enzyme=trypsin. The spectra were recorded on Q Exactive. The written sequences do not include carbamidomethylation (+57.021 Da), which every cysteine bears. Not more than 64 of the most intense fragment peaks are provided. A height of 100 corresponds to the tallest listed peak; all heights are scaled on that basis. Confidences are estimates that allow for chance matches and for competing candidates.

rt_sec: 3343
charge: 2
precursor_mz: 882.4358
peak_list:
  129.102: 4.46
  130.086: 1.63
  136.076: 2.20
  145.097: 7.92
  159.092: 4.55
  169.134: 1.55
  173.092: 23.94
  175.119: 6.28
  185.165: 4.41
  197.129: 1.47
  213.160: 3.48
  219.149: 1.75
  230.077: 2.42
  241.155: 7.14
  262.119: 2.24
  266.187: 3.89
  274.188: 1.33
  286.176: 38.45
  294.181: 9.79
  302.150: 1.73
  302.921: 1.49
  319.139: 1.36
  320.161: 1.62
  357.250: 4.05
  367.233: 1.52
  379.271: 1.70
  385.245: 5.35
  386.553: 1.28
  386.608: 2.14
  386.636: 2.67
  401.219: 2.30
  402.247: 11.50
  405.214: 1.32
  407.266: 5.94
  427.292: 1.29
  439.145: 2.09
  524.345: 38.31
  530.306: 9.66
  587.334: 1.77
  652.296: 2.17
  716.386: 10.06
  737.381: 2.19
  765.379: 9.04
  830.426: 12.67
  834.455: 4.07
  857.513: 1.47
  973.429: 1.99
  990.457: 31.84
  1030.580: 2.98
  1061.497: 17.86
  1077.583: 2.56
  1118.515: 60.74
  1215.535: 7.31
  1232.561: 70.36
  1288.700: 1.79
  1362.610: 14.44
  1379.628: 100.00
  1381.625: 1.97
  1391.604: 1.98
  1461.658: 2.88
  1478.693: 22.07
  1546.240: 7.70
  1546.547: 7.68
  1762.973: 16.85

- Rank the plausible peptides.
  TALVFNGACNWQGAVR
Reliability: 0.99
Other contenders: none in contention

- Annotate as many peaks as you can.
  145.097 is a2+, 159.092 is Imm-W, 173.092 is b2+, 175.119 is y1+, 185.165 is internal LV-CO, 213.160 is internal LV, 262.119 is internal FN, 274.188 is y2+, 286.176 is b3+, 319.139 is internal FNG, 357.250 is a4+, 367.233 is b4-H2O+, 385.245 is b4+, 402.247 is y4+, 530.306 is y5+, 716.386 is y6+, 830.426 is y7+, 973.429 is y8-NH3+, 990.457 is y8+, 1061.497 is y9+, 1118.515 is y10+, 1215.535 is y11-NH3+, 1232.561 is y11+, 1379.628 is y12+, 1461.658 is y13-NH3+, 1478.693 is y13+

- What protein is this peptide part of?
  Prolyl oligopeptidase family serine peptidase (FUT82_14215, A0A0B7GV30, Treponema phagedenis), residues 144 to 159.